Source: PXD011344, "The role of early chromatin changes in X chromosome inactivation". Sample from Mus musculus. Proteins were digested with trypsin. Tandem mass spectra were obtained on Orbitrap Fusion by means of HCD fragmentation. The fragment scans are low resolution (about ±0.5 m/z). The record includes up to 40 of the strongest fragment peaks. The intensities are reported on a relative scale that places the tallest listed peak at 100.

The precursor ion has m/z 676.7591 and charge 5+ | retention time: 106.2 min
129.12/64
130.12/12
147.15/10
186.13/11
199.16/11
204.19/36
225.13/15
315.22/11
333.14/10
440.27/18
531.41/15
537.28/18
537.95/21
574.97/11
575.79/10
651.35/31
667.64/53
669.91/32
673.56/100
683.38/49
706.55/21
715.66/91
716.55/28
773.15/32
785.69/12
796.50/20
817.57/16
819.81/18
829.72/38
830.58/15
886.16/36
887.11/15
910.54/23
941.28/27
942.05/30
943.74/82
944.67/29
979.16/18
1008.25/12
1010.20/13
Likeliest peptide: HSQSPDSGKESLLKDLLDTRELLEELLEGK
Match confidence: 99%
Alternatives: none found
Calculated mass: 3378.7518 Da
Share of listed intensity explained: 64%
Cleavages seen: 16 of 29
Fragment ions: [(147.15, "y(1)+"), (204.19, "y(2)+"), (333.14, "y(3)+"), (817.57, "y(7)+"), (715.66, "y(12)++"), (773.15, "y(13)++"), (829.72, "y(14)++"), (886.16, "y(15)++"), (943.74, "y(16)++"), (819.81, "y(21)+++"), (1010.20, "y(27)+++"), (225.13, "b(2)+"), (440.27, "b(4)+"), (537.28, "b(5)+"), (651.35, "b(18)+++"), (941.28, "b(25)+++"), (979.16, "b(26)+++"), (129.12, "y(1)-H2O+"), (186.13, "y(2)-H2O+"), (315.22, "y(3)-H2O+"), (796.50, "b(15)-H2O++ or b(8)+"), (673.56, "precursor-H2O^5")]